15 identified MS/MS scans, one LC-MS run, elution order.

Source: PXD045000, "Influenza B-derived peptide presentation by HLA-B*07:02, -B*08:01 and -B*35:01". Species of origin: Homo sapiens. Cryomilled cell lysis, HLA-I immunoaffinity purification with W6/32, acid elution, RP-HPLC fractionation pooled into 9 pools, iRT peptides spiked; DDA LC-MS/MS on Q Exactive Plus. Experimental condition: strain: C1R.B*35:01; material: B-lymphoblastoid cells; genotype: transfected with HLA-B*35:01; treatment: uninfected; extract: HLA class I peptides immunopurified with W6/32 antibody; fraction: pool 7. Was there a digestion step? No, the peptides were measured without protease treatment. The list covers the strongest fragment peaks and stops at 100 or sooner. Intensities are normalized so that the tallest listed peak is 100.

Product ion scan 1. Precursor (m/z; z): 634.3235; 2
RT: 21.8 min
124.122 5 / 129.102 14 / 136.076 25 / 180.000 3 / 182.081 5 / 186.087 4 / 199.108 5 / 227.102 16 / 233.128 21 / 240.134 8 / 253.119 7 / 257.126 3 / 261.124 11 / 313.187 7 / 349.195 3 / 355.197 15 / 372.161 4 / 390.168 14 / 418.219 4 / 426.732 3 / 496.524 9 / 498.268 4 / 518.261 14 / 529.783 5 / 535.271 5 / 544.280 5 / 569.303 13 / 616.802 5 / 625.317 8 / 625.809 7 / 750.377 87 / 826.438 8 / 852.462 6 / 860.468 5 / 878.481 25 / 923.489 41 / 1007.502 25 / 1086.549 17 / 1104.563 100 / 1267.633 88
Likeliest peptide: YPEKPSKGQAY (prob. 99%)
Theoretical neutral mass: 1266.6245 Da; Mass error: +6.3 ppm; Stretches of unproven order: P5-Q9
Fragment matches: immonium Y 136.08, y1 182.08, GQ internal 186.09, PE-CO internal 199.11, PE internal 227.10, a2 233.13, y2 253.12, GQA internal 257.13, b2 261.12, KPS internal 313.19, PEK internal 355.20, b3-H2O 372.16, b3 390.17, PSKGQ internal 498.27, b4 518.26, b10-NH3(2+) 535.27, y10-NH3(2+) 544.28, PSKGQA internal 569.30, parent-H2O(2+) 625.32, parent-NH3(2+) 625.81, y7 750.38, y8-H2O 860.47, y8 878.48, y9 1007.50, b10 1086.55, y10 1104.56, parent 1267.63

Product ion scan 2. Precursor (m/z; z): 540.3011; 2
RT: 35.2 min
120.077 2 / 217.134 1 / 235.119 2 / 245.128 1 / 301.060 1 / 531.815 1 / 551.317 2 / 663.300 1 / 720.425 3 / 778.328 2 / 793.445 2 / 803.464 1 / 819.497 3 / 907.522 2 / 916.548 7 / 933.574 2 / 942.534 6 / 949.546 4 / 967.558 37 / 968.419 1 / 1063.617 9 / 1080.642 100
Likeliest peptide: HPPDIKPLY (prob. 90%)
Theoretical neutral mass: 1078.5811 Da; Mass error: +6.0 ppm; Stretches of unproven order: P3-Y9
Fragment matches: b2 235.12, y8 942.53

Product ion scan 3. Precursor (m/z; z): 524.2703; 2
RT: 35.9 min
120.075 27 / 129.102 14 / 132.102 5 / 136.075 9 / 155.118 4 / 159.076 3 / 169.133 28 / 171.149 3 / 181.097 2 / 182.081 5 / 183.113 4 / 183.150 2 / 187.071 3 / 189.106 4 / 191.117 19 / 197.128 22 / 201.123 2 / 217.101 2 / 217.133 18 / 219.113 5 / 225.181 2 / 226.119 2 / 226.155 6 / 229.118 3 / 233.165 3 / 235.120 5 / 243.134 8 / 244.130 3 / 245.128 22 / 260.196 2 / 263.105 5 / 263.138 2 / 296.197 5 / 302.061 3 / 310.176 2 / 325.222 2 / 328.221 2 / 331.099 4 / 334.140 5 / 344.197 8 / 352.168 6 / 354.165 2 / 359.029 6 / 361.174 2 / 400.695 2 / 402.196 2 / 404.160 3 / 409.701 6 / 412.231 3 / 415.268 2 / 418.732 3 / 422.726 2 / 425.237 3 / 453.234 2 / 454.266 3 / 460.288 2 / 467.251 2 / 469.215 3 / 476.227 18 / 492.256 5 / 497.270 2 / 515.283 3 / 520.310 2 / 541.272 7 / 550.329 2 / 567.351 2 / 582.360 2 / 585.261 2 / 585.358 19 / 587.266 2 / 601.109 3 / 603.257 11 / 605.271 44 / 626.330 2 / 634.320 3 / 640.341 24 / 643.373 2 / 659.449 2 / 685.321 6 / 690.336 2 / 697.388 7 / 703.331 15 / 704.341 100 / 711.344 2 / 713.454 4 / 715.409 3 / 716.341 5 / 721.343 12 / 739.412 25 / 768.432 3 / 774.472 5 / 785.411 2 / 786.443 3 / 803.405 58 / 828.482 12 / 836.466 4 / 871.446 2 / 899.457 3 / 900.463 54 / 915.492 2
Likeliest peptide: FPVVEGRPM(ox) (prob. 99%)
Theoretical neutral mass: 1046.5219 Da; Mass error: +4.0 ppm; Stretches of unproven order: G6-R7, P8-M9
Fragment matches: EG-CO internal 159.08, PV-CO internal 169.13, EG internal 187.07, PV internal 197.13, VE-CO internal 201.12, a2 217.13, VE internal 229.12, b2 245.13, y2 263.11, PVV internal 296.20, b3 344.20, y4-CH4SO 412.23, PVVE internal 425.24, y4 476.23, y5-CH4SO 541.27, y5-H2O 587.27, y5 605.27, y6-CH4SO 640.34, y6 704.34, y7-CH4SO 739.41, y7 803.41, y8-CH4SO 836.47, y8 900.46
Likely co-fragmented peptide: AFDKPKVEL [z=2] - y1 132.10, b2 219.11, b3 334.14, y5 585.36, y6 713.45, y7 828.48, b8 915.49

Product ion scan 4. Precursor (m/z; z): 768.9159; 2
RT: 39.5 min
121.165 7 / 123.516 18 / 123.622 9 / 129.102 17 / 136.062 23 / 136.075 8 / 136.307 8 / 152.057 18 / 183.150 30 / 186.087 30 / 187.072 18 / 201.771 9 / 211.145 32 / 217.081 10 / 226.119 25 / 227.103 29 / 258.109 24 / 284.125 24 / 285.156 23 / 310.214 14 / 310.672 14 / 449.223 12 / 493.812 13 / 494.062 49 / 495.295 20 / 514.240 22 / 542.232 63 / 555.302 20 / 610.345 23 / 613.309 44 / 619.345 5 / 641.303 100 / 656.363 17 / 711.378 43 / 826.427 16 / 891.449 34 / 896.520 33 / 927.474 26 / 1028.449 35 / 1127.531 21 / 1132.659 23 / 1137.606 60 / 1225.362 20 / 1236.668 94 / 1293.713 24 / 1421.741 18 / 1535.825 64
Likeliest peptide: GEAFHVGKTPIVGQP (prob. 99%)
Theoretical neutral mass: 1535.8096 Da; Mass error: +5.0 ppm; Stretches of unproven order: G1-E2, G7-K8, P10-I11
Fragment matches: PI-CO internal 183.15, GQ internal 186.09, b2 187.07, PI internal 211.15, y2-H2O 226.12, y2-NH3 227.10, b3 258.11, y3-NH3 284.13, VGQ internal 285.16, PIV internal 310.21, PIVGQ internal 495.30, a5 514.24, b5 542.23, y6 610.35, a6 613.31, b6 641.30, b14(2+) 711.38, b8 826.43, y9 896.52, b9 927.47, y11 1132.66, b11 1137.61, b12 1236.67, b13 1293.71, b14 1421.74

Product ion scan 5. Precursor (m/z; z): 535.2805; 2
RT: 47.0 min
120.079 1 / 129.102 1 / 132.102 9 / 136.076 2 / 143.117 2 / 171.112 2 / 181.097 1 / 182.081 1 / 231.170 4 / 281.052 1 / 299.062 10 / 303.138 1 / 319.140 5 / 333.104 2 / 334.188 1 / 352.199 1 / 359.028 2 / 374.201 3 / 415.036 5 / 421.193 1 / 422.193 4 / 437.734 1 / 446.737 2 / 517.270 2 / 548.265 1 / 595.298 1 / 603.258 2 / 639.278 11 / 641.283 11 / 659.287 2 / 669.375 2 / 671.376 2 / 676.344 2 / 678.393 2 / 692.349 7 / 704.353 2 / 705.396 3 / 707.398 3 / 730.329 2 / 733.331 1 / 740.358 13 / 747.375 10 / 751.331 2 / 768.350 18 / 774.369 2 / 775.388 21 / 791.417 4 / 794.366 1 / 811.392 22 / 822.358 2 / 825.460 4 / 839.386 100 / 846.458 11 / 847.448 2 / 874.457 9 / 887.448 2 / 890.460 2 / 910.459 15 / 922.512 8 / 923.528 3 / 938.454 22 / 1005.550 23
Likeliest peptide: M(ox)PFRGYAVL (prob. 99%)
Theoretical neutral mass: 1068.5426 Da; Mass error: +3.6 ppm; Stretches of unproven order: G5-Y6
Fragment matches: immonium F 120.08, y1 132.10, immonium Y 136.08, AV-CO internal 143.12, AV internal 171.11, b2-CH4SO 181.10, y2 231.17, b4 548.27, y6 678.39, PFRGYA internal 692.35, b6-CH4SO 704.35, a6 740.36, b6 768.35, b7-CH4SO 775.39, a7 811.39, b7-NH3 822.36, y7 825.46, b7 839.39, b8-CH4SO 874.46, a8 910.46, y8 922.51, b8 938.45

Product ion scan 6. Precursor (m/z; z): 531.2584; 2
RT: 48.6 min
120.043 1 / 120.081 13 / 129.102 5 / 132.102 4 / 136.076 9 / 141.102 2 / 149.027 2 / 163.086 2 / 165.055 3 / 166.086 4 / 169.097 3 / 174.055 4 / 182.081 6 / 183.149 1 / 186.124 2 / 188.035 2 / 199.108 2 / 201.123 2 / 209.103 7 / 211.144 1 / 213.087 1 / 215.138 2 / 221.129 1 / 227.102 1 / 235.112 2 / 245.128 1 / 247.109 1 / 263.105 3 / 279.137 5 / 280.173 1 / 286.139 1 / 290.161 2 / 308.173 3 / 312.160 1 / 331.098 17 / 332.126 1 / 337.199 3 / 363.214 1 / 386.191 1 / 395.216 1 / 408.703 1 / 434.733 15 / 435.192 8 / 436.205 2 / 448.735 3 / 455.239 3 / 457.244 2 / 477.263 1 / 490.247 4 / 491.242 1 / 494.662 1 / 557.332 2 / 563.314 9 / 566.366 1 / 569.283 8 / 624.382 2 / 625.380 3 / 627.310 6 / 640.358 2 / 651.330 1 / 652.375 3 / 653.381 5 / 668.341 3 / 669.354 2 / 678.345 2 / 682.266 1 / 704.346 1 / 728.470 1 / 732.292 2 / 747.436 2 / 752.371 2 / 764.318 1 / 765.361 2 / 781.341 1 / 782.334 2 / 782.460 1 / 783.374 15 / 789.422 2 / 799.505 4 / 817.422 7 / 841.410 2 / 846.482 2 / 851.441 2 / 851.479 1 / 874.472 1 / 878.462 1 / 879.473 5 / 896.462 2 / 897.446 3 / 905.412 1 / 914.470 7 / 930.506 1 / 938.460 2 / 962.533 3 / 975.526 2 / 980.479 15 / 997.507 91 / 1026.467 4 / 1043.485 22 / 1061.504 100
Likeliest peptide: HAVFNVDLM(ox) (prob. 90%)
Theoretical neutral mass: 1060.5012 Da; Mass error: +1.0 ppm; Stretches of unproven order: H1-A2, V6-D7
Fragment matches: immonium F 120.08, b2 209.10, y2-CH4SO 215.14, y2 279.14, a3 280.17, b3-H2O 290.16, b3 308.17, b8(2+) 448.74, b4 455.24, b5 569.28, b6-NH3 651.33, b7-H2O 765.36, b7 783.37, b8 896.46, parent 1061.50

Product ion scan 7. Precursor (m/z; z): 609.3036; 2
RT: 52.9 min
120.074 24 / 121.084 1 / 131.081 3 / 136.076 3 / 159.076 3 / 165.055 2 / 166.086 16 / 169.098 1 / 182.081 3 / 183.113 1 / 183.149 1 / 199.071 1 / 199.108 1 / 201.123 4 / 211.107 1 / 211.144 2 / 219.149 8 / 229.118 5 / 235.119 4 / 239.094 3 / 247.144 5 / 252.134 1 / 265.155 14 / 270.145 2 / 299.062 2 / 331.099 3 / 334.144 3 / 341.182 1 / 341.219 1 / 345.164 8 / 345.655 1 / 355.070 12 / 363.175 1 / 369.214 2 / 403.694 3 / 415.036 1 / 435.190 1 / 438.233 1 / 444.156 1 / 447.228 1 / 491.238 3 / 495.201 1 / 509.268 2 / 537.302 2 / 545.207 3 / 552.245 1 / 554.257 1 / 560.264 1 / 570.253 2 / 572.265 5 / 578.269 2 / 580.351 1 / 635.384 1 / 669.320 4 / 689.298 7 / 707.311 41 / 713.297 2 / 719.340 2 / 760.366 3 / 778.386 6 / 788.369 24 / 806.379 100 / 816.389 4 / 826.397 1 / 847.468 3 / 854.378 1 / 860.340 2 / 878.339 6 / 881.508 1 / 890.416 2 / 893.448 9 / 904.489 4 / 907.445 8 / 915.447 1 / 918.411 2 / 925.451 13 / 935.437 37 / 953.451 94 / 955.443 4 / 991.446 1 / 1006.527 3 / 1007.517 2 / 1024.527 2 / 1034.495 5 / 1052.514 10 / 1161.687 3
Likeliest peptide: HPQQSEVFVF (prob. 99%)
Theoretical neutral mass: 1216.5877 Da; Mass error: +4.1 ppm; Stretches of unproven order: H1-P2
Fragment matches: y1 166.09, EV-CO internal 201.12, EV-H2O internal 211.11, EV internal 229.12, b2 235.12, y2-H2O 247.14, y2 265.16, b3-H2O 345.16, b3 363.18, b7(2+) 403.69, b4 491.24, PQQSE internal 570.25, b5 578.27, PQQSEV internal 669.32, b6-H2O 689.30, b6 707.31, a7 778.39, b7-H2O 788.37, b7 806.38, a8 925.45, b8-H2O 935.44, b8 953.45, a9 1024.53, b9 1052.51

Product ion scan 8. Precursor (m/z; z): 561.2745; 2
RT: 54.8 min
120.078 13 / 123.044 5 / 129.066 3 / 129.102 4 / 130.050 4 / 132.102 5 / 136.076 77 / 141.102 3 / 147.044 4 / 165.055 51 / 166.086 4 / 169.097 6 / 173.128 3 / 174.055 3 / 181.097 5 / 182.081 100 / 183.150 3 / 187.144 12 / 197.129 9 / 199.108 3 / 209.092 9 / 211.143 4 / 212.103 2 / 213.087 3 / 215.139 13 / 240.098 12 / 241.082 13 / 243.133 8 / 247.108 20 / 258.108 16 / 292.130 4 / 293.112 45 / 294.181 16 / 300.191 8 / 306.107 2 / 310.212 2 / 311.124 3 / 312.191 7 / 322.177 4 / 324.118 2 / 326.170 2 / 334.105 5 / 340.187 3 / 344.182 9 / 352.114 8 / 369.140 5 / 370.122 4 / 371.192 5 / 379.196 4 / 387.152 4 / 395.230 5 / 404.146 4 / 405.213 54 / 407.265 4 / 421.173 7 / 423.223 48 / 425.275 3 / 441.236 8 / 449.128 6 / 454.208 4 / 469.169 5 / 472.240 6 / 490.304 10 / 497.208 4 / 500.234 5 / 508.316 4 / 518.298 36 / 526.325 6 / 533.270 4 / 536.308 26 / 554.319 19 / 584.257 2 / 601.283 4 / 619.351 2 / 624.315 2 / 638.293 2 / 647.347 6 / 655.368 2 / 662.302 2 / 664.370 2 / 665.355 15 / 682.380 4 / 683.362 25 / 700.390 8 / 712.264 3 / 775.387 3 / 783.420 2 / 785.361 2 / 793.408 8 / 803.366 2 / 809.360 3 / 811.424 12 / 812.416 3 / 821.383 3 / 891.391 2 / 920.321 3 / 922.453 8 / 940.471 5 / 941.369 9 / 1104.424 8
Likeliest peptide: EPLTLEQEY (prob. 99%)
Theoretical neutral mass: 1120.5288 Da; Mass error: +5.0 ppm; Stretches of unproven order: E1-L3
Fragment matches: immonium Y 136.08, y1 182.08, PL-CO internal 183.15, LT-CO internal 187.14, LT-H2O internal 197.13, a2 199.11, b2-H2O 209.09, PL internal 211.14, LT internal 215.14, EQ-H2O internal 240.10, LE internal 243.13, EQ internal 258.11, y2-H2O 293.11, y2 311.12, a3 312.19, b3-H2O 322.18, TLE-H2O internal 326.17, b3 340.19, TLE internal 344.18, EQE-H2O internal 369.14, LEQ internal 371.19, EQE internal 387.15, y3-H2O 421.17, b4-H2O 423.22, PLTL internal 425.28, b4 441.24, TLEQ internal 472.24, LEQE internal 500.23, a5 526.33, b5-H2O 536.31, b5 554.32, a6 655.37, b6-H2O 665.36, PLTLEQ internal 682.38, b6 683.36, b7-H2O 793.41, b7 811.42, b8-H2O 922.45, b8 940.47

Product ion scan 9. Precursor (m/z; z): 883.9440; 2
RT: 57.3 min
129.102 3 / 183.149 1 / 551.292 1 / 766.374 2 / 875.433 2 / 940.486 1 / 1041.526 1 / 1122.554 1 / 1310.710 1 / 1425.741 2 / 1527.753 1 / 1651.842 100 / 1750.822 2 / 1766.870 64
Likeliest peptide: DPEREVTFLEASRFA (prob. 90%)
Theoretical neutral mass: 1765.8635 Da; Mass error: +5.6 ppm; Stretches of unproven order: P2-E3, R4-V6, F8-E10, A11-A15
Fragment matches: y5 551.29, y8 940.49, y9 1041.53, y12 1425.74, y14 1651.84, parent 1766.87

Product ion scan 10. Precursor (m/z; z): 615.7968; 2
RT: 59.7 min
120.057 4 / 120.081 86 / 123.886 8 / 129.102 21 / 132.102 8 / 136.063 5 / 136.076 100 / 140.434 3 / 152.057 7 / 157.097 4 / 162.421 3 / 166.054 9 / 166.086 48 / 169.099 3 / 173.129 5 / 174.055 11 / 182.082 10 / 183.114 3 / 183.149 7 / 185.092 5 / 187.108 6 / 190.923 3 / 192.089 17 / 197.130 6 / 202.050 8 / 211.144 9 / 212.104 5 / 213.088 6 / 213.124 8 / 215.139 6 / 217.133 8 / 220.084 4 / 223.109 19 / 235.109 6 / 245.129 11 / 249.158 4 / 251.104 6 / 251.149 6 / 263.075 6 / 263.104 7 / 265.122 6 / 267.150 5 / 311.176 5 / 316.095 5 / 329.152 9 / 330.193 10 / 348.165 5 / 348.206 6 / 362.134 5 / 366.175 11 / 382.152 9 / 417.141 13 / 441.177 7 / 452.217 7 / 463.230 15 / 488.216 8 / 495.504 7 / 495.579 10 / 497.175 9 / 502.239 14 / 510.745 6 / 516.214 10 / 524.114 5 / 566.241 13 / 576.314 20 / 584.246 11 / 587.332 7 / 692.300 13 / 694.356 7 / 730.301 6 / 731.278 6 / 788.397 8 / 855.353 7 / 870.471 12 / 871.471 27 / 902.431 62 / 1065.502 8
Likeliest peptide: LPHIDPDNYF (prob. 99%)
Theoretical neutral mass: 1229.5717 Da; Mass error: +6.0 ppm; Stretches of unproven order: L1-P2, I4-D5, P6-D7
Fragment matches: immonium F 120.08, immonium Y 136.08, y1 166.09, a2 183.15, DP-CO internal 185.09, b2 211.14, DP internal 213.09, HI internal 251.15, y2 329.15, b3-H2O 330.19, b3 348.21, HID internal 366.18, PHID internal 463.23, b5 576.31, b7 788.40, b8 902.43, b9 1065.50

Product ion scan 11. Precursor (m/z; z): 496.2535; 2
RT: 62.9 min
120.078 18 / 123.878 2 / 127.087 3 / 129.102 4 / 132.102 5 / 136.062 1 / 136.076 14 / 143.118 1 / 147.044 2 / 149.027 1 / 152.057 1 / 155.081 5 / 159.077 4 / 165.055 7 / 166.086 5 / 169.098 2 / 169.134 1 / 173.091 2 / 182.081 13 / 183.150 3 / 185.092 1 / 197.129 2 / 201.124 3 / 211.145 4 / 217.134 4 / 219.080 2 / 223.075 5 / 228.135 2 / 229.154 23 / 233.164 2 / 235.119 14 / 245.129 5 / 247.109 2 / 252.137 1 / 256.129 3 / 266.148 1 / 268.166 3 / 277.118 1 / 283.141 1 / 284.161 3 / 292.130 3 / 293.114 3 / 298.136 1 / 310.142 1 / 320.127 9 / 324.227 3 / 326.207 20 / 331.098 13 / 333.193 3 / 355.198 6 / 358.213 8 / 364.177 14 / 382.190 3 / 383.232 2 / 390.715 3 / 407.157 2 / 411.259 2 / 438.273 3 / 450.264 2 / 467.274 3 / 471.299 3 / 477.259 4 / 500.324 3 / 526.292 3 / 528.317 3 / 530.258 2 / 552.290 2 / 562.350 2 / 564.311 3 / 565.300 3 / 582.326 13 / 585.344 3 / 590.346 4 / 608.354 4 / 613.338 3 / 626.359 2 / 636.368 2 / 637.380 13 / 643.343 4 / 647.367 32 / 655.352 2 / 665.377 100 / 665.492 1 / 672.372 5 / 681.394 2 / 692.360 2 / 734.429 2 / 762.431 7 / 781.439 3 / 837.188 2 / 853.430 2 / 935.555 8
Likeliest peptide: FPLLNSPGM(ox) (prob. 90%)
Theoretical neutral mass: 990.4845 Da; Mass error: +8.1 ppm; Stretches of unproven order: F1-P2, G8-M9
Fragment matches: y2-CH4SO 159.08, a2 217.13, y2 223.08, b2 245.13, y3-CH4SO 256.13, y3 320.13, b3 358.21, y4 407.16, b4 471.30, b5 585.34, b6-NH3 655.35, b6 672.37

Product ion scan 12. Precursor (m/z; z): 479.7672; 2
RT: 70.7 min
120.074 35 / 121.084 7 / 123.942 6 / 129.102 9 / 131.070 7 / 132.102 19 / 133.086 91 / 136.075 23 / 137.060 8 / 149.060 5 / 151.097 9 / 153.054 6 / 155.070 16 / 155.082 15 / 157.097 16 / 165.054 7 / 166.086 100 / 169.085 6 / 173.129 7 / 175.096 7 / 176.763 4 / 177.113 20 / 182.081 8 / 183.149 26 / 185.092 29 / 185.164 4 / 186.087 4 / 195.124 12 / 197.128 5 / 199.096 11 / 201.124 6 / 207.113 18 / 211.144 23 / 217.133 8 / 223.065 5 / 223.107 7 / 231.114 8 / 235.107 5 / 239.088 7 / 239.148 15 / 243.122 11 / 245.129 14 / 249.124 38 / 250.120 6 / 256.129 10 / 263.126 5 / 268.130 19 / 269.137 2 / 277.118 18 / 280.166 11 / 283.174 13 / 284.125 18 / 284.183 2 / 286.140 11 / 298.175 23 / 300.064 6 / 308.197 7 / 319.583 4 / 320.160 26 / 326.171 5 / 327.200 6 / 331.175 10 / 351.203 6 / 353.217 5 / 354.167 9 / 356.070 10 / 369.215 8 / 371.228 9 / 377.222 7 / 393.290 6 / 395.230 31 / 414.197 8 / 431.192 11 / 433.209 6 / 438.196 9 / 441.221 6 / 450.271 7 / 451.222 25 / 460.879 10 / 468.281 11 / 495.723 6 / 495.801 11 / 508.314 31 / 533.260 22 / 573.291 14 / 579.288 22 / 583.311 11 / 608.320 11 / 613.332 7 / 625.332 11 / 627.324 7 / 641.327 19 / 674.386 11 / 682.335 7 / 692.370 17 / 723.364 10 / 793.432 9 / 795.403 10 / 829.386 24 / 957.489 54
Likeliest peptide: SPLPIPSTF (prob. 99%)
Theoretical neutral mass: 957.5171 Da; Mass error: +2.8 ppm; Stretches of unproven order: S1-P2, S7-T8
Fragment matches: a2 157.10, y1 166.09, b2 185.09, y2-H2O 249.12, PST-H2O internal 268.13, b3-H2O 280.17, PST internal 286.14, b3 298.18, PLP internal 308.20, y3 354.17, b4-H2O 377.22, b4 395.23, y4-H2O 433.21, y4 451.22, b5 508.31, b7-H2O 674.39

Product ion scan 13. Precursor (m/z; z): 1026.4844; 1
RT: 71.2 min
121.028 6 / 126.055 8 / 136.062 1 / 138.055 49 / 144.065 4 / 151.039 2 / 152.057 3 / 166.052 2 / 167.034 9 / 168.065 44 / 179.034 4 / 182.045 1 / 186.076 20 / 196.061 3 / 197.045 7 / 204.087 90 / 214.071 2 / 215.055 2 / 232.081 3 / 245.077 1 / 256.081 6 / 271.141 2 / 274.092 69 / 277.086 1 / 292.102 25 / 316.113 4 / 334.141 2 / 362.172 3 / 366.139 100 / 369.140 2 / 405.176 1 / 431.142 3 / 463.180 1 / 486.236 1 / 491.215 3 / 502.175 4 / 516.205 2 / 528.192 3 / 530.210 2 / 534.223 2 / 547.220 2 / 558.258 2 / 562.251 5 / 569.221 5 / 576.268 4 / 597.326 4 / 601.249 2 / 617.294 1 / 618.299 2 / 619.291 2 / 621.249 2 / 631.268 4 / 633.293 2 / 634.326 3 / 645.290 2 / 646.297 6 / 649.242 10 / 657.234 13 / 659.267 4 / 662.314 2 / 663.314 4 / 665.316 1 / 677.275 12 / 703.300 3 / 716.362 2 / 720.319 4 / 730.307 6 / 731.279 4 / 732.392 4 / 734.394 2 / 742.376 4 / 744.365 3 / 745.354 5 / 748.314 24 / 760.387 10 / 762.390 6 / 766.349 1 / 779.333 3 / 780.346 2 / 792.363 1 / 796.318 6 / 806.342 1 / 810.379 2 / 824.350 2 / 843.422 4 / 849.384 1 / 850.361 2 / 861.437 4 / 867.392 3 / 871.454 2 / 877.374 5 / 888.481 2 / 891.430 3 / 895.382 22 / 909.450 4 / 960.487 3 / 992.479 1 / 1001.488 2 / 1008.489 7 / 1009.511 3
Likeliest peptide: FVDEADAFL (prob. 90%)
Theoretical neutral mass: 1025.4706 Da; Mass error: +6.4 ppm; Stretches of unproven order: F1-V2
Fragment matches: b3 362.17, b4 491.22, b5 562.25, b6-H2O 659.27, y6 665.32, b6 677.28, a7 720.32, b7-H2O 730.31, b7 748.31, y7 780.35, a8 867.39, b8-H2O 877.37, b8 895.38

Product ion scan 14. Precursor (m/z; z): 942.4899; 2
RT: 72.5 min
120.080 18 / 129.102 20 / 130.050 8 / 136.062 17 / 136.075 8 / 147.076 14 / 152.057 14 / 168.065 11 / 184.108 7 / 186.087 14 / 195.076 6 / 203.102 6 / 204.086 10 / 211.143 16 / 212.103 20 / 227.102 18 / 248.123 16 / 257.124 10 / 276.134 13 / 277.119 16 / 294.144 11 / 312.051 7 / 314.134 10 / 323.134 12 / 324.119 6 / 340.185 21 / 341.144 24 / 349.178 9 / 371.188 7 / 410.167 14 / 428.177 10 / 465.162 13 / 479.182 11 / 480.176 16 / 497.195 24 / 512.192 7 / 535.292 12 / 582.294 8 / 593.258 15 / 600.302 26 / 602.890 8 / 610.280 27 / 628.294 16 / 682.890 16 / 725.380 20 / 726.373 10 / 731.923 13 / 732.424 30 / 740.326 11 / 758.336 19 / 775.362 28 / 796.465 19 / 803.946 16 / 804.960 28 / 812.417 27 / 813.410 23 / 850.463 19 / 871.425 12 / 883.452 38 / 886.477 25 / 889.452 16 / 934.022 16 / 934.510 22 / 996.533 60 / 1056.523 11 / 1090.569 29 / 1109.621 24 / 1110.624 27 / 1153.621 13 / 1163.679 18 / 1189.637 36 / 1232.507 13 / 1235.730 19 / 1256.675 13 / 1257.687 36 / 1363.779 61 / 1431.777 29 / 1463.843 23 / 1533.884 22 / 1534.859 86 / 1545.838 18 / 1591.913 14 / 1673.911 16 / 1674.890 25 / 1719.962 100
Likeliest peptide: NPESSLFIIASKTFTTQ (prob. 90%)
Theoretical neutral mass: 1882.9676 Da; Mass error: -1.3 ppm; Stretches of unproven order: N1-P2, S5-L6, K12-T15
Fragment matches: immonium F 120.08, y1-NH3 130.05, y1 147.08, a2 184.11, b2-NH3 195.08, b2 212.10, y2 248.12, PES internal 314.13, b3-H2O 323.13, b3-NH3 324.12, b3 341.14, b4-H2O 410.17, b4 428.18, b5-H2O 497.20, a6 600.30, b6-H2O 610.28, b6 628.29, y6 725.38, b7-NH3 758.34, b7 775.36, y7 812.42, b8-NH3 871.43, y8 883.45, y9 996.53, y10 1109.62, y10 iso1 1110.62, y11 1256.68

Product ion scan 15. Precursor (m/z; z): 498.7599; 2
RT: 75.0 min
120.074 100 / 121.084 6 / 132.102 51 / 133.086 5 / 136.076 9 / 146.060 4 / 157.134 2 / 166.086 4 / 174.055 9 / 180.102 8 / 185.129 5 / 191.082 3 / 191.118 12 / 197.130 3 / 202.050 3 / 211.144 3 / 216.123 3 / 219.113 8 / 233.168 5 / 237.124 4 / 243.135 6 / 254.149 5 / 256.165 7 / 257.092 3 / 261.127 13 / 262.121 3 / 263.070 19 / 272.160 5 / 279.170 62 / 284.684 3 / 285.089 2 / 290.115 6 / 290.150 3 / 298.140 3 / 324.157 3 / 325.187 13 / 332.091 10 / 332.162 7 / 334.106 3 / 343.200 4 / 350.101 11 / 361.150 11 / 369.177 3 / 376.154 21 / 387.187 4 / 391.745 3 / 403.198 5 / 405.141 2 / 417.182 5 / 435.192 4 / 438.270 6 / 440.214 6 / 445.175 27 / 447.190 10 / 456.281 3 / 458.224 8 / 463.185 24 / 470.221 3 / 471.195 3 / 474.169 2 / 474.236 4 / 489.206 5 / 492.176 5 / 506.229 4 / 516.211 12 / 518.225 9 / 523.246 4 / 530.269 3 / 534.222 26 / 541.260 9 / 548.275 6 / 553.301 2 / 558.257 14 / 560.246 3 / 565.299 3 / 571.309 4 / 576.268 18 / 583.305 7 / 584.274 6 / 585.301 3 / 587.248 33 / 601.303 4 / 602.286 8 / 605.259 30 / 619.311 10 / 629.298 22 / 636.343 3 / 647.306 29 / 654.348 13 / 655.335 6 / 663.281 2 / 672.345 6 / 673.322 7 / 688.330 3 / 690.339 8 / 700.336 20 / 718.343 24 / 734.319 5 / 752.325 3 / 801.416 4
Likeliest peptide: IM(ox)DSIAAFL (prob. 99%)
Theoretical neutral mass: 995.4998 Da; Mass error: +5.5 ppm; Stretches of unproven order: I1-M2
Fragment matches: y1 132.10, b2-CH4SO 197.13, SIA-H2O internal 254.15, IAA internal 256.17, b2 261.13, SIA internal 272.16, y2 279.17, AAF internal 290.15, M(ox)DS-H2O internal 332.09, SIAA internal 343.20, M(ox)DS internal 350.10, b3 376.15, DSIA internal 387.19, a4 435.19, b4-H2O 445.18, b4 463.19, a5 548.28, b5-H2O 558.26, b5 576.27, b6-CH4SO 583.31, a6 619.31, b6-H2O 629.30, b6 647.31, b7-CH4SO 654.35, b7-H2O 700.34, b7 718.34, b8-CH4SO 801.42